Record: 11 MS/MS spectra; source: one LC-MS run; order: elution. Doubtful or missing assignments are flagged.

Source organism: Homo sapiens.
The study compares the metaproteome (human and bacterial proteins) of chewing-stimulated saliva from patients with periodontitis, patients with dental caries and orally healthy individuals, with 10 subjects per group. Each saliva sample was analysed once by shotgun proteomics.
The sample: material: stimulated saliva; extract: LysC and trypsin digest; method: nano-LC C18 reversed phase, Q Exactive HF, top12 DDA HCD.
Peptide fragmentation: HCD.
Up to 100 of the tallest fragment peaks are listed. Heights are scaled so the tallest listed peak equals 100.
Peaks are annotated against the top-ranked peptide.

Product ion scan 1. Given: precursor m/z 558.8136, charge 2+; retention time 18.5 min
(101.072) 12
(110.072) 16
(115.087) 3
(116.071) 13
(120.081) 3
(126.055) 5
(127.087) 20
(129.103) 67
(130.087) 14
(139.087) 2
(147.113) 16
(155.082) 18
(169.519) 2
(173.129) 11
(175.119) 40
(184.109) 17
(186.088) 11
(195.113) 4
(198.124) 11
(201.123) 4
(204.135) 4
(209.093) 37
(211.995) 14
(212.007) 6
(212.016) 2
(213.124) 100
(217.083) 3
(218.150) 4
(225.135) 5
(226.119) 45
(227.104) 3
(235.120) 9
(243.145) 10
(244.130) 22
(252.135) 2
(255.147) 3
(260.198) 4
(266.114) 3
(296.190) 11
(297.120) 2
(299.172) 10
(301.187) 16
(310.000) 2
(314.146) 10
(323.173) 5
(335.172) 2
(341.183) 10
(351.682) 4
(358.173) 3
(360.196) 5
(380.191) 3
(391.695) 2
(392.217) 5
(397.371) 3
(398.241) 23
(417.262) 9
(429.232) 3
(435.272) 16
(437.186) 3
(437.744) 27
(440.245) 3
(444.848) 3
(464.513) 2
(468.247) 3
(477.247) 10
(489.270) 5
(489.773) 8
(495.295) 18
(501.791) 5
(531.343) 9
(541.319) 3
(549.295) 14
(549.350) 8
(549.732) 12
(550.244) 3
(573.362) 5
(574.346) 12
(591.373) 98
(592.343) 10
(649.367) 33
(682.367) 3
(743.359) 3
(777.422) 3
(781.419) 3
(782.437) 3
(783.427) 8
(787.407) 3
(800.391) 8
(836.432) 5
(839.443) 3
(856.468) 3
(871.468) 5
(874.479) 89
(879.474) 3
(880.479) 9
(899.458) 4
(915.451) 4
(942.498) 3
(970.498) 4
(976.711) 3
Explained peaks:
147.11: y1 +K
204.14: y2 +G
301.19: y3 +P
398.24: y4 +P
495.30: y5 +P
592.34: y6 +P
649.37: y7 +G
777.42: y8 +Q
874.48: y9 +P
437.74: y9 2+
501.79: y10 2+ +K
243.15: b2 +NK
360.20: b7 2+
129.10: y1-H2O
130.09: y1-NH3
429.23: y9-NH3 2+
225.14: b2-H2O
226.12: b2-NH3
323.17: b3-NH3
351.68: b7-NH3 2+
477.25: b10-NH3 2+
252.14: int(GPP)
380.19: int(PQGP)
101.07: immonium Q
Interpretation: NKPQGPPPPGK
Confidence: 0.99
Theoretical neutral mass: 1115.6087 Da; Backbone bonds with an ion: 10 of 10

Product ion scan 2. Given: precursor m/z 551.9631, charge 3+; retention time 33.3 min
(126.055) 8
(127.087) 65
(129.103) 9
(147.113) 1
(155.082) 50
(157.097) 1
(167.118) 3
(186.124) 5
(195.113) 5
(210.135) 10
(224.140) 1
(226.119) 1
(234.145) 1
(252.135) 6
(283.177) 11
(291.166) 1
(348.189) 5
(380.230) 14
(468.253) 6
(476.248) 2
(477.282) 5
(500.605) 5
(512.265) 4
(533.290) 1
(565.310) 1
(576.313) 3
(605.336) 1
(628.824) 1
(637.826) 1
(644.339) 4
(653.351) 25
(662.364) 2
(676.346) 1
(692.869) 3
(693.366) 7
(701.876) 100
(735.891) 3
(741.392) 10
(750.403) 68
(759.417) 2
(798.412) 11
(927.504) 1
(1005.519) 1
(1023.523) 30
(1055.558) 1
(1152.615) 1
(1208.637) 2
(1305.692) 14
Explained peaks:
147.11: y1 +K
234.15: y2 +S
291.17: y3 +G
348.19: y4 +G
476.25: y5 +Q
644.34: y7 +PA
741.39: y8 +P
798.41: y9 +G
1023.52: y11 +PQ
512.27: y11 2+
576.31: y12 2+ +K
1208.64: y13 +G
1305.69: y14 +P
653.35: y14 2+
701.88: y15 2+ +P
468.25: y15 3+
750.40: y16 2+ +P
500.61: y16 3+
155.08: b2 +GP
252.14: b3 +P
129.10: y1-H2O
1005.52: y11-H2O
692.87: y15-H2O 2+
693.37: y15-NH3 2+
127.09: a2
224.14: a3
167.12: int(PP-CO)
186.12: int(GK)
195.11: int(PP)
226.12: int(PQ)
283.18: int(PGK)
380.23: int(PPGK)
477.28: int(PPPGK)
565.31: int(PGKPQG)
Interpretation: GPPPPGKPQGPPAQGGSK
Confidence: 0.99
Theoretical neutral mass: 1652.8635 Da; Backbone bonds with an ion: 14 of 17

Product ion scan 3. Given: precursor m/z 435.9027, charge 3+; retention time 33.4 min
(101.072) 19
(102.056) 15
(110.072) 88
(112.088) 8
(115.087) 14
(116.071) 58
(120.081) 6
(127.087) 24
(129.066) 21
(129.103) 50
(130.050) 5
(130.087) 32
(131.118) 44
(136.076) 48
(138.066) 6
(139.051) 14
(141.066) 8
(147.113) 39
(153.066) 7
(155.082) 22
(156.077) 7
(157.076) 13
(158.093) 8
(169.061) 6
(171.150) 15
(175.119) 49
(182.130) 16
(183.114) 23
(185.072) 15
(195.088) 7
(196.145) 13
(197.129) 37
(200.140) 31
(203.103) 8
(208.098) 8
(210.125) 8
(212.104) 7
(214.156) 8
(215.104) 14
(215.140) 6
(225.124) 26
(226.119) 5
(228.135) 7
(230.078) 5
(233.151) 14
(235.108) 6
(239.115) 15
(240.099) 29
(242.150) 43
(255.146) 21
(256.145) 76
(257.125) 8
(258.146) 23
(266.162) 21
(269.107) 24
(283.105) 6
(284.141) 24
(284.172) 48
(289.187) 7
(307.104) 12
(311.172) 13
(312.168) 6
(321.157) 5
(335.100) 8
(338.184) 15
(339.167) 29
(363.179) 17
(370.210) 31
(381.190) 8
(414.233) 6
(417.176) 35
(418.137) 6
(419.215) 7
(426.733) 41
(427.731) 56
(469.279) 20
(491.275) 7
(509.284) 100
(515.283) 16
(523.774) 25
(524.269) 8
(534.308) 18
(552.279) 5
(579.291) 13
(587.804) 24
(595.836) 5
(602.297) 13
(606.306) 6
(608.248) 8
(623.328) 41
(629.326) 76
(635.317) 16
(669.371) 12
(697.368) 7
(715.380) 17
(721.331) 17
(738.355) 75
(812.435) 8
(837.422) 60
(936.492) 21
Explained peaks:
147.11: y1 +K
284.17: y2 +H
509.28: y4 +PQ
255.15: y4 2+
623.33: y5 +N
312.17: y5 2+
738.36: y6 +D
837.42: y7 +V
419.22: y7 2+
936.49: y8 +V
242.15: b2 +IQ
370.21: b3 +Q
469.28: b4 +V
129.10: y1-H2O
130.09: y1-NH3
266.16: y2-H2O
491.28: y4-H2O
606.31: y5-NH3
721.33: y6-NH3
523.77: y9-H2O 2+
524.27: y9-NH3 2+
587.80: y10-H2O 2+
225.12: b2-NH3
214.16: a2
363.18: int(PQH)
101.07: immonium Q
110.07: immonium H
Interpretation: IQQVVDNPQHK
Confidence: 0.99
Theoretical neutral mass: 1304.6837 Da; Backbone bonds with an ion: 8 of 10

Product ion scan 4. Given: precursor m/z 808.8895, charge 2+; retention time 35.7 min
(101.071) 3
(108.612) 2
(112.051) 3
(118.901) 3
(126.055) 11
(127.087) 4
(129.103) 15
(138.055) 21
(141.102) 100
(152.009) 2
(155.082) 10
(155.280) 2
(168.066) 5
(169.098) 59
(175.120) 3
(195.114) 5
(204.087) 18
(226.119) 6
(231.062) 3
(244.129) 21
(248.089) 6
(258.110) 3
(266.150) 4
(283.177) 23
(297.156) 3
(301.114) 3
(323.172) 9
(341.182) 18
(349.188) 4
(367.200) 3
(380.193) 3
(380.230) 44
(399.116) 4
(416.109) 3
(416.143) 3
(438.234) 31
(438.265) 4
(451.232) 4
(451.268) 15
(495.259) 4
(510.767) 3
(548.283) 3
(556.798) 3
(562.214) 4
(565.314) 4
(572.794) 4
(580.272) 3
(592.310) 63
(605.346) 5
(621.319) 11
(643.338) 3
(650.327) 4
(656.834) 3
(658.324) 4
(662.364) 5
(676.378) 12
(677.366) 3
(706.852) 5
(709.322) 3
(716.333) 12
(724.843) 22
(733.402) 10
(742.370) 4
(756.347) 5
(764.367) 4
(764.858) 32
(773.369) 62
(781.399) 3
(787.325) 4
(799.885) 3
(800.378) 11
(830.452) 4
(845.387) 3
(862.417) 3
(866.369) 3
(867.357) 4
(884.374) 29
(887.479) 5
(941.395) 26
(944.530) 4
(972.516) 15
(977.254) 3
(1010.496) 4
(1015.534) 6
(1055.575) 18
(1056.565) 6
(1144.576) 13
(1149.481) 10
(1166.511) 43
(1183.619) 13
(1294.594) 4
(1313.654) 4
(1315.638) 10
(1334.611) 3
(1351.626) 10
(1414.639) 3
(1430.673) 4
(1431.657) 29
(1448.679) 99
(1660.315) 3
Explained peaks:
248.09: y2 +NN[Deamidated]
562.21: y5 +QEG
787.33: y7 +PQ
884.37: y8 +P
941.40: y9 +G
1166.51: y11 +PQ
1294.59: y12 +K
1351.63: y13 +G
1448.68: y14 +P
724.84: y14 2+
773.37: y15 2+ +P
169.10: b2 +AP
266.15: b3 +P
323.17: b4 +G
451.27: b5 +K
676.38: b7 +PQ
733.40: b8 +G
367.20: b8 2+
830.45: b9 +P
1055.58: b11 +PQ
1183.62: b12 +Q
592.31: b12 2+
656.83: b13 2+ +E
742.37: b15 2+ +GN
231.06: y2-NH3
416.14: y4-H2O
866.37: y8-H2O
867.36: y8-NH3
1149.48: y11-NH3
1334.61: y13-NH3
1430.67: y14-H2O
1431.66: y14-NH3
716.33: y14-NH3 2+
764.37: y15-H2O 2+
764.86: y15-NH3 2+
141.10: a2
799.89: p-H2O 2+
800.38: p-NH3 2+
127.09: int(PG-CO)
155.08: int(PG)
195.11: int(PP)
226.12: int(PQ)
258.11: int(QE)
283.18: int(PGK)
301.11: int(EGN)
380.19: int(PQGP)
380.23: int(PPGK)
451.23: int(PPQQ)
565.31: int(PGKPQG)
580.27: int(PPQQE)
605.35: int(PPGKPQ)
101.07: immonium Q
Interpretation: APPGKPQGPPQQEGNN[Deamidated]
Confidence: 0.80
Close rivals: APPGKPQGPPQQEGN[Deamidated]N (prob. 0.15)
The doubt is over which residue is modified.

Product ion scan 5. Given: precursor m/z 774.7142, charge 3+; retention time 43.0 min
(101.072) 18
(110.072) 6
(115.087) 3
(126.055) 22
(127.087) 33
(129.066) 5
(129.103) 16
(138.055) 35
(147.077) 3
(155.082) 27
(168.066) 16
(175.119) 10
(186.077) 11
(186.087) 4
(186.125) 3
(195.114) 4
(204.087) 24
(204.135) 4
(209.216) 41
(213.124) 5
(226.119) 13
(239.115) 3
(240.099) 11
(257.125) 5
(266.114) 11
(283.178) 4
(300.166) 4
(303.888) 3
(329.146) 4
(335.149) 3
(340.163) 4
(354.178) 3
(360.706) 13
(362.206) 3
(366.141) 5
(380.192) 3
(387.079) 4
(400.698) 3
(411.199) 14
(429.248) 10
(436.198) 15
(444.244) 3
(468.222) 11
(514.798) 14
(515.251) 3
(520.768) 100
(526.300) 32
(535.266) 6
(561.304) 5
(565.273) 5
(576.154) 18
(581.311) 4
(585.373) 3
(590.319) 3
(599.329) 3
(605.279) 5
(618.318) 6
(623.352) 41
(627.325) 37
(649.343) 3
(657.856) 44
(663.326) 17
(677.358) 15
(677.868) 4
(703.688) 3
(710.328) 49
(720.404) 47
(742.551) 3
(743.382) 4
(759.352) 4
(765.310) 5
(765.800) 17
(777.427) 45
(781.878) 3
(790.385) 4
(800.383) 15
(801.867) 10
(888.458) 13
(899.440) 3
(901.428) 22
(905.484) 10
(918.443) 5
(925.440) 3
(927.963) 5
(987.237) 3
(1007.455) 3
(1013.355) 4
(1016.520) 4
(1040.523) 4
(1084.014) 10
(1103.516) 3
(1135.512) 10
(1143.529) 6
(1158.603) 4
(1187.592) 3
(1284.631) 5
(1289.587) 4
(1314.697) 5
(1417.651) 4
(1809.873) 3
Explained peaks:
204.14: y2 +GK
429.25: y4 +PQ
526.30: y5 +P
623.35: y6 +P
720.40: y7 +P
360.71: y7 2+
777.43: y8 +G
905.48: y9 +Q
581.31: y11 2+ +QQ
927.96: y18 2+
155.08: b2 +GP
411.20: b4 +QQ
468.22: b5 +G
565.27: b6 +P
790.39: b8 +PQ
918.44: b9 +Q
1289.59: b13
1417.65: b14 +Q
129.10: y1-H2O
186.13: y2-H2O
888.46: y9-NH3
1016.52: y10-NH3
266.11: b3-NH3
1143.53: b12-H2O
127.09: a2
354.18: int(PQQ)
380.19: int(QGPP)
101.07: immonium Q
Interpretation: GPQQGPPQQGGQ[Deamidated]QQQGPPPPQGK
Confidence: 0.75
Close rivals: GPQQGPPQQGGQQ[Deamidated]QQGPPPPQGK (prob. 0.20)
The doubt is over which residue is modified.

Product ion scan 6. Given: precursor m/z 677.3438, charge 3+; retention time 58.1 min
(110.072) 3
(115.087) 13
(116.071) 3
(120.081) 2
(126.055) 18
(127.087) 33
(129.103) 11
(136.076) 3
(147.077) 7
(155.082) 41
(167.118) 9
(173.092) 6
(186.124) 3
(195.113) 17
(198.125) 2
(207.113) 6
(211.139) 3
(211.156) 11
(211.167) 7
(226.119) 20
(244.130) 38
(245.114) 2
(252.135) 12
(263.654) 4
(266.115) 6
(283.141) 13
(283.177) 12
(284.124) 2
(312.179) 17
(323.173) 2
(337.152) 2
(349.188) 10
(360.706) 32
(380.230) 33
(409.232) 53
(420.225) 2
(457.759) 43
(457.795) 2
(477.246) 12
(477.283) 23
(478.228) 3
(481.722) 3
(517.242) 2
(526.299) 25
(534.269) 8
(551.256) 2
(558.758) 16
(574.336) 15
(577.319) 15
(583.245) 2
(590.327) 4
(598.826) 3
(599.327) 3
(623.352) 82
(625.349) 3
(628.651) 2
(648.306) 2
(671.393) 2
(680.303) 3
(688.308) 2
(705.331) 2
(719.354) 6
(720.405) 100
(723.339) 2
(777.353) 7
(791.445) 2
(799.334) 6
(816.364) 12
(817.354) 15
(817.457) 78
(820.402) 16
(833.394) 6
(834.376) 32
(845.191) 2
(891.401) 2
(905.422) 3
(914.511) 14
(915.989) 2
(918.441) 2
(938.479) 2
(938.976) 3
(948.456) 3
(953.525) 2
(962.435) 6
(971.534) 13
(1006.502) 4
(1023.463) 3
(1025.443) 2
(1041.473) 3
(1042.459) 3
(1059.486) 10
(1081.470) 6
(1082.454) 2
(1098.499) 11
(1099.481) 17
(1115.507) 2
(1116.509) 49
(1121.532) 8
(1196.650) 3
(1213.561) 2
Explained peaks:
147.08: y1 +Q
244.13: y2 +P
1196.65: y12
598.83: y12 2+
834.38: b9
226.12: y2-H2O
688.31: b8-H2O
816.36: b9-H2O
817.35: b9-NH3
599.33: y12 2+ 13C
Interpretation: N[Deamidated]GGQPPPGQPKGPPPPPGQPQ
Confidence: 0.40
Close rivals: NGGQPPPGQ[Deamidated]PKGPPPPPGQPQ (prob. 0.15)
The doubt is over which residue is modified.

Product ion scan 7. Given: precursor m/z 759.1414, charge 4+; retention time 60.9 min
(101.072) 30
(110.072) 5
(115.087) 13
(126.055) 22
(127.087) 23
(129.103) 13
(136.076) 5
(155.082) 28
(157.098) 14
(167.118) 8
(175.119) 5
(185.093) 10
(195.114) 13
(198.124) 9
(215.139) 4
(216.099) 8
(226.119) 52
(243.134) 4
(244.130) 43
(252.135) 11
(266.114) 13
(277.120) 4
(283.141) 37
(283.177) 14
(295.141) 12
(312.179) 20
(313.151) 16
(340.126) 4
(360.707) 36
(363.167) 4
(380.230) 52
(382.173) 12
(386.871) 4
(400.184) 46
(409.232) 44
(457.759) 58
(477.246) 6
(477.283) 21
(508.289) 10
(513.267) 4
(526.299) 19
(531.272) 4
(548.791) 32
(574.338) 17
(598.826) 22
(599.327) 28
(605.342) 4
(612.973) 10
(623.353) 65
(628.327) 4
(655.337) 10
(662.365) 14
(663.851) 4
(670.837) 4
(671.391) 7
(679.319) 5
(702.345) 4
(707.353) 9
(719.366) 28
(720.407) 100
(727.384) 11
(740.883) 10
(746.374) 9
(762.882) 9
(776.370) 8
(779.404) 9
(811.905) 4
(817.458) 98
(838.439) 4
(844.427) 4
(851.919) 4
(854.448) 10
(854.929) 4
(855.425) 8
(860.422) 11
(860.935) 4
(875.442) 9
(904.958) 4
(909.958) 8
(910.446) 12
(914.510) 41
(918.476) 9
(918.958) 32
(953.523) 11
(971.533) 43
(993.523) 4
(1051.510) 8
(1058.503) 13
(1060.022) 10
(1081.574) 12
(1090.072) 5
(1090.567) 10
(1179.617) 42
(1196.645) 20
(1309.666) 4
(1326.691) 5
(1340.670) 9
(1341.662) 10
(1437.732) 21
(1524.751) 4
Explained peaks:
244.13: y2 +PQ
526.30: y5 +PGK
623.35: y6 +P
312.18: y6 2+
720.41: y7 +P
360.71: y7 2+
817.46: y8 +P
409.23: y8 2+
914.51: y9 +P
457.76: y9 2+
971.53: y10 +G
1196.65: y12 +PQ
598.83: y12 2+
185.09: b2 +SP
313.15: b3 +Q
400.18: b4 +S
779.40: b8
531.27: b11 2+ +PQG
628.33: b13 2+ +PP
740.88: b15 2+ +PQ
854.93: b18 2+ +GGN
918.96: b19 2+ +Q
1060.02: b22 2+ +PQG
226.12: y2-H2O
1179.62: y12-NH3
295.14: b3-H2O
382.17: b4-H2O
909.96: b19-H2O 2+
910.45: b19-NH3 2+
1051.51: b22-NH3 2+
157.10: a2
127.09: int(PG-CO)
155.08: int(PG)
167.12: int(PP-CO)
195.11: int(PP)
216.10: int(QS)
252.14: int(PPG)
283.14: int(PQG)
283.18: int(PGK)
380.23: int(PPGK)
477.25: int(PQGPP)
477.28: int(PPGKP)
508.29: int(PGKPQ)
574.34: int(PPPPGK)
605.34: int(PPGKPQ)
101.07: immonium Q
599.33: y12 2+ 13C
855.43: b18 2+ 13C
Interpretation: SPQSPPGKPQGPPPQGGNQPQGPPPPPGKPQ as its M+1 isotope
Confidence: 0.90
Theoretical neutral mass: 3031.5264 Da; Backbone bonds with an ion: 16 of 30

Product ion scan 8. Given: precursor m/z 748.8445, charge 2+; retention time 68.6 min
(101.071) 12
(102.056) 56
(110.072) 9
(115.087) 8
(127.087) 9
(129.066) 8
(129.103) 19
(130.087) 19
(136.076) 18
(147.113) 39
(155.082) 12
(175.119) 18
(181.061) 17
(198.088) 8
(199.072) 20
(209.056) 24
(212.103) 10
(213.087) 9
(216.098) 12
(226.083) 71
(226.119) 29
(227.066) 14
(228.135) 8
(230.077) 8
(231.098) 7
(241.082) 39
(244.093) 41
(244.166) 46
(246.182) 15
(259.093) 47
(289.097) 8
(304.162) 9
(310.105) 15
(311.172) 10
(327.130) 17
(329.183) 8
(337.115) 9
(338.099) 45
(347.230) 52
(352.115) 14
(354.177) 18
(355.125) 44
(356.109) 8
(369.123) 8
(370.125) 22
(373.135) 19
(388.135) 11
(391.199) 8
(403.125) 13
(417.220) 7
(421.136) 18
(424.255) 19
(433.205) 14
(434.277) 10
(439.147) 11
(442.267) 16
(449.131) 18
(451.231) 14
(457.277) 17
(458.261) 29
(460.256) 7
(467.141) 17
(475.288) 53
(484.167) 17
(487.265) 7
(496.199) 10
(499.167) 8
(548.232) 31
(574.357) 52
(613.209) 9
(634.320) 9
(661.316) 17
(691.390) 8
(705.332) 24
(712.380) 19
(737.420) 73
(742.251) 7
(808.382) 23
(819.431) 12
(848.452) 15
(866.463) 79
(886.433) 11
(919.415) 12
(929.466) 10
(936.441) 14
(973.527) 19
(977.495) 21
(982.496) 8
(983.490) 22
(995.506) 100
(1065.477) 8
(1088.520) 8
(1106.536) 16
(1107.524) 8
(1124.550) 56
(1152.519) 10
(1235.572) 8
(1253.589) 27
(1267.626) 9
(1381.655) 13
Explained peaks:
147.11: y1 +K
246.18: y2 +V
347.23: y3 +T
475.29: y4 +Q
574.36: y5 +V
737.42: y6 +Y
866.46: y7 +E
995.51: y8 +Q[Deamidated]
1124.55: y9 +E
1253.59: y10 +E
244.09: b2 +EN
373.14: b3 +E
129.10: y1-H2O
130.09: y1-NH3
457.28: y4-H2O
458.26: y4-NH3
848.45: y7-H2O
977.50: y8-H2O
1106.54: y9-H2O
1107.52: y9-NH3
1235.57: y10-H2O
226.08: b2-H2O
227.07: b2-NH3
355.13: b3-H2O
356.11: b3-NH3
484.17: b4-H2O
613.21: b5-H2O
742.25: b6-H2O
102.06: a1
216.10: a2
228.14: int(VQ)
231.10: int(EE-CO)
241.08: int(EE-H2O)
259.09: int(EE)
311.17: int(VQT-H2O)
329.18: int(VQT)
370.13: int(EEQ[Deamidated]-H2O)
388.14: int(EEQ[Deamidated])
391.20: int(YVQ)
101.07: immonium Q
136.08: immonium Y
Interpretation: ENEEQ[Deamidated]EYVQTVK
Confidence: 0.99
Theoretical neutral mass: 1495.6678 Da; Backbone bonds with an ion: 10 of 11

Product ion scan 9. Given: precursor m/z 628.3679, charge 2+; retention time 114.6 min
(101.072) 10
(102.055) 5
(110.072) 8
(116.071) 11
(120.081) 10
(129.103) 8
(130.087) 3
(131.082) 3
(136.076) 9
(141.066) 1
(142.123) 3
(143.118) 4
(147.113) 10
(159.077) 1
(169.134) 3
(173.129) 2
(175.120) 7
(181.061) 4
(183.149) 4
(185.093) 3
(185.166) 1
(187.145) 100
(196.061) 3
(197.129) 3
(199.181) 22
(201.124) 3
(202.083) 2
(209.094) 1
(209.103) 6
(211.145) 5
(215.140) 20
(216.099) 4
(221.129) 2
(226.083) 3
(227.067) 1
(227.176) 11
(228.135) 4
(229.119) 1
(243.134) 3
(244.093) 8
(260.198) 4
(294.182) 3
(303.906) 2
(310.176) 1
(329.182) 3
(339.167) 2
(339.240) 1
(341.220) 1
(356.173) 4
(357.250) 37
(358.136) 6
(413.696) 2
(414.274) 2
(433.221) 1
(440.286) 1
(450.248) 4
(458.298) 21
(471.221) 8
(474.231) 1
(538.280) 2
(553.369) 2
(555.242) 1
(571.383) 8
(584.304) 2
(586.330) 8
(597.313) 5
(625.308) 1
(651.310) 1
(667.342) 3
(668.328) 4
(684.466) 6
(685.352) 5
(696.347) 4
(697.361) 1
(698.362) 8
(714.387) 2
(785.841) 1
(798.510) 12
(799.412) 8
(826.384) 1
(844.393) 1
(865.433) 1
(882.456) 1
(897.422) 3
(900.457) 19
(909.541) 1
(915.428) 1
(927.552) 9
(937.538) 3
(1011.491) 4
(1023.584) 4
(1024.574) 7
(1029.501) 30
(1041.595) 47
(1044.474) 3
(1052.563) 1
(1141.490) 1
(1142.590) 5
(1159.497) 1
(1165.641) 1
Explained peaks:
147.11: y1 +K
260.20: y2 +L
357.25: y3 +P
458.30: y4 +T
571.38: y5 +L
684.47: y6 +L
798.51: y7 +N
927.55: y8 +Q[Deamidated]
1041.60: y9 +N
215.14: b2 +TI
329.18: b3 +N
685.35: b6 +Q[Deamidated]NL
129.10: y1-H2O
130.09: y1-NH3
339.24: y3-H2O
440.29: y4-H2O
553.37: y5-H2O
909.54: y8-H2O
1023.58: y9-H2O
1024.57: y9-NH3
197.13: b2-H2O
555.24: b5-NH3
667.34: b6-H2O
668.33: b6-NH3
882.46: b8-NH3
187.15: a2
183.15: int(PL-CO)
199.18: int(LL-CO)
211.15: int(PL)
216.10: int(NQ[Deamidated]-CO)
227.18: int(LL)
228.14: int(IN)
244.09: int(NQ[Deamidated])
341.22: int(NLL)
358.14: int(NQ[Deamidated]N)
471.22: int(INQ[Deamidated]N)
Interpretation: TINQ[Deamidated]NLLTPLK
Confidence: 0.98
Theoretical neutral mass: 1254.7184 Da; Backbone bonds with an ion: 9 of 10

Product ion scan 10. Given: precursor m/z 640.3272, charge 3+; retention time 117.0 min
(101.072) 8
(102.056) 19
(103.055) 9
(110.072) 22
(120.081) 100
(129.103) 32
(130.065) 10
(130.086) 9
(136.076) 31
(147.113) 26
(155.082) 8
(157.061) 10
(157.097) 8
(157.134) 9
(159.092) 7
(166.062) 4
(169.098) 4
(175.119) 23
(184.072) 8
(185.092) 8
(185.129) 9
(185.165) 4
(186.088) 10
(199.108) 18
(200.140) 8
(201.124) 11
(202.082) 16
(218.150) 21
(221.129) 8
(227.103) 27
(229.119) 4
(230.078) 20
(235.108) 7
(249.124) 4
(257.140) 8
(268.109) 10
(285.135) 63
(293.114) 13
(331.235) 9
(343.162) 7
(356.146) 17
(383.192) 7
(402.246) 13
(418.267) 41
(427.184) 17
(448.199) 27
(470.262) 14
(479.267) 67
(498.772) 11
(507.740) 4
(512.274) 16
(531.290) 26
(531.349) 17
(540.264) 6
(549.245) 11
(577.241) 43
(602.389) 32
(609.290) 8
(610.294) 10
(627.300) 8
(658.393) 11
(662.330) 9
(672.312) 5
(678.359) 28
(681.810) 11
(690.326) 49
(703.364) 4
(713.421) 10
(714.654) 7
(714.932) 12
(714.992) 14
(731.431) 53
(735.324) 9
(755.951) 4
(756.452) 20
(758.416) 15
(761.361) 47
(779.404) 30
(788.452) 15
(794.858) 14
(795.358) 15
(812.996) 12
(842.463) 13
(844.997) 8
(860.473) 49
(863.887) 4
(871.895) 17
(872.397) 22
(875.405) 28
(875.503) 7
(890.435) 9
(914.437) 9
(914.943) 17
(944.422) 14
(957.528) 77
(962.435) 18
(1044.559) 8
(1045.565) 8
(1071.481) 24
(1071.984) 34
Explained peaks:
147.11: y1 +K
218.15: y2 +A
331.24: y3 +L
418.27: y4 +S
531.35: y5 +I
602.39: y6 +A
731.43: y7 +E
860.47: y8 +E
957.53: y9 +P
479.27: y9 2+
1044.56: y10 +S
285.14: b2 +FH
448.20: b3 +Y
577.24: b4 +E
690.33: b5 +I
761.36: b6 +A
875.41: b7 +N
962.44: b8 +S
129.10: y1-H2O
130.09: y1-NH3
200.14: y2-H2O
201.12: y2-NH3
713.42: y7-H2O
842.46: y8-H2O
470.26: y9-H2O 2+
672.31: b5-H2O
944.42: b8-H2O
257.14: a2
549.25: a4
662.33: a5
157.10: int(SP-CO)
157.13: int(IA-CO)
184.07: int(NS-H2O)
185.09: int(SP)
185.13: int(IA)
186.09: int(AN)
199.11: int(PE-CO)
202.08: int(NS)
227.10: int(PE)
293.11: int(YE)
356.15: int(PEE)
427.18: int(PEEA)
540.26: int(PEEAI)
627.30: int(PEEAIS)
102.06: immonium E
110.07: immonium H
120.08: immonium F
136.08: immonium Y
1045.57: y10 13C
Interpretation: FHYEIANSPEEAISLAK
Confidence: 0.99
Theoretical neutral mass: 1917.9472 Da; Backbone bonds with an ion: 15 of 16

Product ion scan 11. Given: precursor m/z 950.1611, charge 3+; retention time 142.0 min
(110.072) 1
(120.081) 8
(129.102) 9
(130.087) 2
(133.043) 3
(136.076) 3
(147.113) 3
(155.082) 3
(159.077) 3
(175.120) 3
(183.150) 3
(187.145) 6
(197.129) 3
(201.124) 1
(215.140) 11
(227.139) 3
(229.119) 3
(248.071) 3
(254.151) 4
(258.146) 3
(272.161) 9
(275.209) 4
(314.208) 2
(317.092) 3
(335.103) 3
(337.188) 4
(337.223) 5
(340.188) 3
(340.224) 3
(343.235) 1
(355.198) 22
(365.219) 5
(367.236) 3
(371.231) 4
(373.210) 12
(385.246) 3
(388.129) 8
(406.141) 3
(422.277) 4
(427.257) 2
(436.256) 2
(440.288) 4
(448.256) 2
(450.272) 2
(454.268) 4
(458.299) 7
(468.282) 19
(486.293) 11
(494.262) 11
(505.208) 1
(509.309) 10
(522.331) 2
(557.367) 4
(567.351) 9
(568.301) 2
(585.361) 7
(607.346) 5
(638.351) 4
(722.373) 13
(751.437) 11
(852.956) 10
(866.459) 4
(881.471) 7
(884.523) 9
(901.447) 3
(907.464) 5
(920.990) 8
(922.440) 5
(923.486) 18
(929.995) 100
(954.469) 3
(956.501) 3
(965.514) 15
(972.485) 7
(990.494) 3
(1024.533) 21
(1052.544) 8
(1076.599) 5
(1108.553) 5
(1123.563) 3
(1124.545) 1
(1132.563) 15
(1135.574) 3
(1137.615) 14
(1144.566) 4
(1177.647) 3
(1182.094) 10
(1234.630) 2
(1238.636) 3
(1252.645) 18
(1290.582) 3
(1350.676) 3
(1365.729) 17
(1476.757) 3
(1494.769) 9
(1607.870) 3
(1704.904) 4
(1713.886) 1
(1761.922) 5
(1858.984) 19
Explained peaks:
147.11: y1 +K
275.21: y2 +K
422.28: y3 +F
509.31: y4 +S
638.35: y5 +E
751.44: y6 +L
866.46: y7 +D
923.49: y8 +G
1024.53: y9 +T
1137.62: y10 +L
1252.65: y11 +D
1365.73: y12 +L
1494.77: y13 +E
1704.90: y15 +PL
852.96: y15 2+
1761.92: y16 +G
881.47: y16 2+
1858.98: y17 +P
930.00: y17 2+
965.51: y18 2+ +A
1052.54: y20 2+ +SS
1132.56: y21 2+ +C[Carbamidomethyl]
1182.09: y22 2+ +V
1238.64: y23 2+ +L
159.08: b2 +TG
272.16: b3 +L
373.21: b4 +T
486.29: b5 +L
585.36: b6 +V
990.49: b10
1144.57: b12 +PG
129.10: y1-H2O
130.09: y1-NH3
1234.63: y11-H2O
1476.76: y13-H2O
920.99: y17-H2O 2+
956.50: y18-H2O 2+
1123.56: y21-H2O 2+
254.15: b3-H2O
355.20: b4-H2O
468.28: b5-H2O
567.35: b6-H2O
901.45: b9-H2O
972.49: b10-H2O
458.30: a5
557.37: a6
155.08: int(PG)
187.15: int(LT-CO)
197.13: int(LT-H2O)
201.12: int(LD-CO)
215.14: int(LT)
229.12: int(LD)
248.07: int(C[Carbamidomethyl]S)
314.21: int(TLV)
317.09: int(C[Carbamidomethyl]SS-H2O)
335.10: int(C[Carbamidomethyl]SS)
340.19: int(PLE)
365.22: int(PGPL)
385.25: int(GLTL)
406.14: int(C[Carbamidomethyl]SSA)
494.26: int(PGPLE)
568.30: int(PLELD)
607.35: int(PGPLEL)
120.08: immonium F
133.04: immonium C(cam)
Interpretation: TGLTLVC[Carbamidomethyl]SSAPGPLELDLTGDLESFKK
Confidence: 0.99
Theoretical neutral mass: 2847.4576 Da; Backbone bonds with an ion: 23 of 26